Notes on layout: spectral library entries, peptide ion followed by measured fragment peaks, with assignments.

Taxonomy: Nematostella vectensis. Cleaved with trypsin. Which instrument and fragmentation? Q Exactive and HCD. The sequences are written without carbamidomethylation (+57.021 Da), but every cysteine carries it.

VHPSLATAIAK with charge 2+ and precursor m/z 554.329
84.045 11
84.081 16 K-NH3 immonium
86.097 48 L/I immonium
87.056 3
88.040 7
96.831 2
96.837 2
101.071 6
102.055 7
104.053 3
110.072 20 H immonium
113.071 4
120.081 4
127.087 4
129.066 3
129.102 21 y1-H2O
130.087 8 y1-NH3
136.076 13
140.047 13
141.066 10
147.076 4
147.113 17 y1
157.134 4
158.092 32
159.076 4
164.118 5
166.047 1
166.061 46
169.060 3
171.113 2
171.149 38
175.072 5
175.090 4
175.119 8
185.092 3
185.129 1
185.165 18
186.087 49
198.087 4
199.108 1
199.144 12
201.123 4 y2-NH3
207.113 4
209.140 21 a2
210.025 2
212.104 2
213.087 5
213.160 4
217.082 1
218.150 5 y2
220.108 37
227.066 1
229.131 9
230.113 3
235.108 3
237.135 100 b2
239.114 5
240.097 9
242.149 1
244.166 3
246.181 3
249.160 3
257.124 38
266.078 4
307.105 1
314.097 3
314.135 3
369.183 5
386.213 6
402.269 1 y4
405.126 1
420.187 4
436.264 5 y9++
445.707 4
487.263 7
488.257 5
495.791 4 y10-H2O++
503.318 3 y5
504.793 4 y10++
516.310 1
521.248 3
521.749 4
523.286 5
535.265 2
541.295 5 int. PSLATA
574.293 28
617.360 1
636.370 2
654.382 4
687.377 27
691.380 4
704.393 4
725.418 1
777.423 2 b8
850.441 27
871.354 1
871.523 53 y9
908.432 15
921.480 13
1002.492 1
Confidence: 99%

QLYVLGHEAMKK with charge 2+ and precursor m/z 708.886
97.931 3
97.936 5
110.072 14 H immonium
110.206 2
119.403 2
120.081 3
129.102 75 y1-H2O
130.086 13 y1-NH3
136.076 27 Y immonium
140.047 3
141.065 5
141.838 2
147.113 25 y1
152.553 3
171.113 2 int. LG
175.118 3
187.071 11
196.144 11
197.128 19
202.951 2
210.025 3
211.491 3
214.155 39 a2
215.137 4
224.139 11 b2-H2O
225.123 4 b2-NH3
230.150 20
231.097 6
235.144 3
242.150 26 b2
243.134 3
275.208 12 y2
307.143 4
316.113 10
375.328 2
387.202 5 b3-H2O
388.186 15 b3-NH3
404.197 3
405.212 20 b3
417.161 15
423.199 3
437.218 11
439.488 4
457.249 4 y8++
459.265 5
460.262 3 y4-NH3
461.217 4
461.283 3
471.297 2
486.271 3 b4-H2O
487.253 9 b4-NH3
498.248 15
501.260 3
504.280 3 b4
508.253 9
526.211 5
543.769 11
548.246 3
566.314 3
588.315 12 y10++
600.315 4
606.321 4 y5
607.301 3
626.825 5 b11-H2O++
636.322 3
644.847 4 y11++
656.840 37
691.361 4
699.341 11
699.882 51 precursor-H2O++
700.378 94 precursor-NH3++
701.369 4
743.385 5 y6
745.332 4
767.386 4
776.367 6
800.406 38 y7
852.383 3
855.419 3
873.427 100
883.383 4
895.494 5 y8-H2O
913.494 29 y8
941.933 4
942.423 3
994.522 4
1001.520 5
1012.567 22 y9
1013.556 6
1053.494 3
1125.532 4 b10-NH3
1175.634 27 y10
Confidence: 99%